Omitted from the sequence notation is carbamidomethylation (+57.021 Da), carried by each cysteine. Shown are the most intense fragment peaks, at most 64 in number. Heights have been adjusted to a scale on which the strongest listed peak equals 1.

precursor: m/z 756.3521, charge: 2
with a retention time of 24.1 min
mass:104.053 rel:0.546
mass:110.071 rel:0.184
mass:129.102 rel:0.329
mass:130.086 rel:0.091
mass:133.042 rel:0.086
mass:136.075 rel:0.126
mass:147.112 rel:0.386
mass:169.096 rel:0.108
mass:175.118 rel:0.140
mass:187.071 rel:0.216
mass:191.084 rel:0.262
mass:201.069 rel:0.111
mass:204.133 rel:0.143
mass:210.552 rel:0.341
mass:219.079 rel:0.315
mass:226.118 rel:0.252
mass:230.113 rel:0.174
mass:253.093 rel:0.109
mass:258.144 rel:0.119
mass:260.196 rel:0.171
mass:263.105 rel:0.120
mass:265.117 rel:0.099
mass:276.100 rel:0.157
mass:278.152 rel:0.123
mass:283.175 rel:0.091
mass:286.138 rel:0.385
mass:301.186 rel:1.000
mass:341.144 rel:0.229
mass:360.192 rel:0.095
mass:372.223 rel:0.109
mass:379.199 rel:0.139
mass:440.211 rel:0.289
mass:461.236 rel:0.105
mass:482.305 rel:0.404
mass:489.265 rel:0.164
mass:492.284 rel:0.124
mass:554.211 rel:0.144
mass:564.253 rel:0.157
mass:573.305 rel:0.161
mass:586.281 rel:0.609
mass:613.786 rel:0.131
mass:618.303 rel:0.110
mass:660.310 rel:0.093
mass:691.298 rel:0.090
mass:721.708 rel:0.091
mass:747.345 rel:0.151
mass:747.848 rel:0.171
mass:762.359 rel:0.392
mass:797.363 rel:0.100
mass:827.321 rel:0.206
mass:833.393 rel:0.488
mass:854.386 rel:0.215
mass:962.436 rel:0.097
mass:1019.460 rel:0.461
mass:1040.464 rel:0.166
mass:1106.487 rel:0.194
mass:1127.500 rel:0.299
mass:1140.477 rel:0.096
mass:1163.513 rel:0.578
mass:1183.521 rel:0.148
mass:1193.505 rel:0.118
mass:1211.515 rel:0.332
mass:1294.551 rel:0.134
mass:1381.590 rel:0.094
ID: EGVVSWGHGCAAPGK
Probability: 90%
Formula: C65H98N20O20S
Bond coverage: 11 of 14
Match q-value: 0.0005
From protein: Uncharacterized protein LOC116301615 (LOC116301615, A0A6P8IID2)
Neutral mass: 1510.690 Da
Cleavage: one end was not made by the enzyme
Stretches of unproven order: E1-G2, G9-A11
Marked peaks:
mass:104.053 rel:0.546 id:?
mass:110.071 rel:0.184 id:Imm-H
mass:129.102 rel:0.329 id:y1-H2O
mass:130.086 rel:0.091 id:y1-NH3
mass:133.042 rel:0.086 id:Imm-C(cam)
mass:136.075 rel:0.126 id:?
mass:147.112 rel:0.386 id:y1
mass:169.096 rel:0.108 id:?
mass:175.118 rel:0.140 id:?
mass:187.071 rel:0.216 id:b2
mass:191.084 rel:0.262 id:?
mass:201.069 rel:0.111 id:?
mass:204.133 rel:0.143 id:y2
mass:210.552 rel:0.341 id:?
mass:219.079 rel:0.315 id:?
mass:226.118 rel:0.252 id:internal-APG
mass:230.113 rel:0.174 id:?
mass:253.093 rel:0.109 id:?
mass:258.144 rel:0.119 id:a3
mass:260.196 rel:0.171 id:?
mass:263.105 rel:0.120 id:?
mass:265.117 rel:0.099 id:?
mass:276.100 rel:0.157 id:?
mass:278.152 rel:0.123 id:?
mass:283.175 rel:0.091 id:y3-H2O
mass:286.138 rel:0.385 id:b3
mass:301.186 rel:1.000 id:y3
mass:341.144 rel:0.229 id:?
mass:360.192 rel:0.095 id:?
mass:372.223 rel:0.109 id:y4
mass:379.199 rel:0.139 id:?
mass:440.211 rel:0.289 id:?
mass:461.236 rel:0.105 id:?
mass:482.305 rel:0.404 id:?
mass:489.265 rel:0.164 id:?
mass:492.284 rel:0.124 id:?
mass:554.211 rel:0.144 id:?
mass:564.253 rel:0.157 id:y11++
mass:573.305 rel:0.161 id:?
mass:586.281 rel:0.609 id:?
mass:613.786 rel:0.131 id:y12++
mass:618.303 rel:0.110 id:?
mass:660.310 rel:0.093 id:y7
mass:691.298 rel:0.090 id:?
mass:721.708 rel:0.091 id:?
mass:747.345 rel:0.151 id:p-H2O++
mass:747.848 rel:0.171 id:p-NH3++
mass:762.359 rel:0.392 id:?
mass:797.363 rel:0.100 id:y8
mass:827.321 rel:0.206 id:?
mass:833.393 rel:0.488 id:?
mass:854.386 rel:0.215 id:y9
mass:962.436 rel:0.097 id:?
mass:1019.460 rel:0.461 id:?
mass:1040.464 rel:0.166 id:y10
mass:1106.487 rel:0.194 id:?
mass:1127.500 rel:0.299 id:y11
mass:1140.477 rel:0.096 id:b11
mass:1163.513 rel:0.578 id:?
mass:1183.521 rel:0.148 id:a12
mass:1193.505 rel:0.118 id:b12-H2O
mass:1211.515 rel:0.332 id:b12
mass:1294.551 rel:0.134 id:?
mass:1381.590 rel:0.094 id:?

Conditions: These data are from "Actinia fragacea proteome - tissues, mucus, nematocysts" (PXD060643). Sampled organism(s): Actinia fragacea. The sample: extract: SDT buffer protein extract, trypsin digest. Digestion enzyme: trypsin. Measurements were performed with Q Exactive HF as the instrument.